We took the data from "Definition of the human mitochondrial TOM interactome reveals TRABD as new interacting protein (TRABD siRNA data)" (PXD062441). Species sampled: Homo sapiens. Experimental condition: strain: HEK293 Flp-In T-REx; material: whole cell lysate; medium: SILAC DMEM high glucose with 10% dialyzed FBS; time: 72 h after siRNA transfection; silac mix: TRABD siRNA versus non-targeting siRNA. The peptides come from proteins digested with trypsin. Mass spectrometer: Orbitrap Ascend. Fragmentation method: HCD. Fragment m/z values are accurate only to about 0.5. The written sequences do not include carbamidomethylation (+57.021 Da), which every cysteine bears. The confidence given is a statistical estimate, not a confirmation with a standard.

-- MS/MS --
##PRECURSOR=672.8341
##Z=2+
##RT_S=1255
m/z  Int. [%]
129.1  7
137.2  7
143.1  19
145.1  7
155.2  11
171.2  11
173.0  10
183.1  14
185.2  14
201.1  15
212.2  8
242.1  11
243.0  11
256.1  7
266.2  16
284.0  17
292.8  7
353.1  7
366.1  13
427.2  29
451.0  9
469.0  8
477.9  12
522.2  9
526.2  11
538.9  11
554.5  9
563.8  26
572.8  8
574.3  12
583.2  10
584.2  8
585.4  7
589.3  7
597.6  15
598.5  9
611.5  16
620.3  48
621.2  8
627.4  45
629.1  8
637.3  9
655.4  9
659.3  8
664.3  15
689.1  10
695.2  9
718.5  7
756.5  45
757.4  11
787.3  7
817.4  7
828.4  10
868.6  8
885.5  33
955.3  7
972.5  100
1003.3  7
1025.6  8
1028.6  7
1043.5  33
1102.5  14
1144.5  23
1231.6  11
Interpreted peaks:
y(1) +R[+10.0083] 185.2
y(3) +QN 427.2
y(4) +V 526.2
y(5) +T 627.4
y(6) +E 756.5
y(7) +E 885.5
y(8) +S 972.5
y(9) +A 1043.5
y(9)++ 522.2
y(10) +T 1144.5
y(10)++ 572.8
y(11) +S 1231.6
b(2) +LS 201.1
b(6) 589.3
b(7) +E 718.5
y(8)-H2O++ 477.9
y(9)-H2O 1025.6
y(10)-H2O++ 563.8
b(2)-H2O 183.1
b(10)-H2O 1028.6
a(2) 173.0
y(6) isotope 757.4
Proposed peptides:
1. LSTASEETVQNR[+10.0083] 0.99
Modified residues: a heavy SILAC label on R12 | Molecular formula: C47[13C]6H91N13[15N]4O23 | Calculated mass: 1343.6556 Da | Mass error: -1.5 ppm | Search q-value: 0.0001 | Observed mass: 1343.654 Da